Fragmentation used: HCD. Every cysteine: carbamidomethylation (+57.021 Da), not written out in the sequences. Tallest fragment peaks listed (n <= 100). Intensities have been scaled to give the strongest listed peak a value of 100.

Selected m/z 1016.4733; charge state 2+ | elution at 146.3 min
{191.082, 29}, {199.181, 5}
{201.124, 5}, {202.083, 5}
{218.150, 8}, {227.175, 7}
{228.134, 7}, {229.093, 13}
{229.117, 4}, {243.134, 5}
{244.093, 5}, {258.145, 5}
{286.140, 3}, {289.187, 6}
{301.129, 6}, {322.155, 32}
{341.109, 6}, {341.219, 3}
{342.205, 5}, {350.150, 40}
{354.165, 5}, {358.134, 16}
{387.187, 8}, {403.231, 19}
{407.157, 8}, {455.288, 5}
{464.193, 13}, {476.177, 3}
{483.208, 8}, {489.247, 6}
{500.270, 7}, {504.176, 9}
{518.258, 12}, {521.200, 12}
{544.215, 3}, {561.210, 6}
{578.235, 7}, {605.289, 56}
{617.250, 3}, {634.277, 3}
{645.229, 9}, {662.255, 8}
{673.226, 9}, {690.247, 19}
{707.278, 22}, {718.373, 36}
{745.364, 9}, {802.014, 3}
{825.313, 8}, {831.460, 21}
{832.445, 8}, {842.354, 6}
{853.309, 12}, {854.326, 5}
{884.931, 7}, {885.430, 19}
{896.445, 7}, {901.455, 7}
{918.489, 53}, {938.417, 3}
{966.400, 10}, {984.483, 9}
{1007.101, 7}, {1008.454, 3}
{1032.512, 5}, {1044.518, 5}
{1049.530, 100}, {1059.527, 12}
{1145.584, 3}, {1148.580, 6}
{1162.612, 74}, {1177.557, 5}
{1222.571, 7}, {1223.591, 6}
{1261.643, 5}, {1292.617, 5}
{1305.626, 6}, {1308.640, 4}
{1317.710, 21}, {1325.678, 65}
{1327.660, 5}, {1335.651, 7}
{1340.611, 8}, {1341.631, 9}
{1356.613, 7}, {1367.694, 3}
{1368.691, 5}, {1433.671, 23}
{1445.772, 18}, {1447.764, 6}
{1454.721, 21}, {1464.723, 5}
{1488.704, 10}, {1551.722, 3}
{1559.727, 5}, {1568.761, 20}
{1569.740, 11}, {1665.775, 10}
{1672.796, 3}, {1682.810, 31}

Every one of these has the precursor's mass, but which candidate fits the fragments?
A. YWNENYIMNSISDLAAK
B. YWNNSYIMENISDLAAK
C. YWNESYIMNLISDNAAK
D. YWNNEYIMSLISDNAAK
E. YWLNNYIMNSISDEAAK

Select D (YWNNEYIMSLISDNAAK).

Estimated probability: 0.99
Assignments: 218.150 y2, 289.187 y3, 403.231 y4, 518.258 y5, 605.289 y6, 718.373 y7, 831.460 y8, 918.489 y9, 1049.530 y10, 1162.612 y11, 1325.678 y12, 1454.721 y13, 1568.761 y14, 1682.810 y15, 350.150 b2, 464.193 b3, 578.235 b4, 707.278 b5, 201.124 y2-17, 901.455 y9-17, 1032.512 y10-17, 1145.584 y11-17, 1308.640 y12-17, 1665.775 y15-17, 561.210 b4-17, 690.247 b5-17, 853.309 b6-17, 966.400 b7-17, 322.155 a2, 199.181 LI-28 internal, 227.175 LI internal, 229.093 NN internal, 244.093 NE internal, 301.129 WN internal, 358.134 NNE internal, 407.157 NEY internal, 521.200 NNEY internal, 544.215 WNNE internal